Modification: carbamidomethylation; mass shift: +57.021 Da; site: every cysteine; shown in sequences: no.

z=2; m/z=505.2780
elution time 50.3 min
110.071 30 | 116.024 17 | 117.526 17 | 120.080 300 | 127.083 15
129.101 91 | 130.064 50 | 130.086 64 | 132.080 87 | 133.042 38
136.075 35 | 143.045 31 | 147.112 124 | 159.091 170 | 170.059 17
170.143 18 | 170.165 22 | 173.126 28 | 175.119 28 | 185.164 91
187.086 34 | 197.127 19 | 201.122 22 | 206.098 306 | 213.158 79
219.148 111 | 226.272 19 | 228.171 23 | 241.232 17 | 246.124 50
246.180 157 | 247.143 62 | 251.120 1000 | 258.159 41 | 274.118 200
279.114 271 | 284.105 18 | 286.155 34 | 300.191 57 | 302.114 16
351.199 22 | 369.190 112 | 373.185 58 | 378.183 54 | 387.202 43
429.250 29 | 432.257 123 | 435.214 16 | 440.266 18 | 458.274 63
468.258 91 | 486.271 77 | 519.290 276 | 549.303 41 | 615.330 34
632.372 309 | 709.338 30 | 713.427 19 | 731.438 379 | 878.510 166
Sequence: MFVISWVK 0.99
Modified residues: none | Molecular formula: C50H76N10O10S | Precursor mass error: -5.2 ppm | Matched intensity: 80% | Cleavages seen: 7 of 7 | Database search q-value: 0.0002
Annotated peaks:
147.112,y1+
246.180,y2+
432.257,y3+
519.290,y4+
632.372,y5+
731.438,y6+
878.510,y7+
279.114,b2+
378.183,b3+
129.101,y1-H2O+
130.086,y1-NH3+
228.171,y2-H2O+
713.427,y6-H2O+
251.120,a2+
173.126,internal IS-CO
185.164,internal VI-CO
201.122,internal IS
213.158,internal VI
219.148,internal FV-CO
246.124,internal SW-CO
247.143,internal FV
258.159,internal WV-CO
274.118,internal SW
286.155,internal WV
300.191,internal VIS
369.190,internal ISW-H2O
373.185,internal SWV
387.202,internal ISW
486.271,internal VISW
120.080,immonium F
159.091,immonium W

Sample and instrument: Protease: trypsin. The fragmentation method was HCD, and the measurements were made on Orbitrap Exploris 480.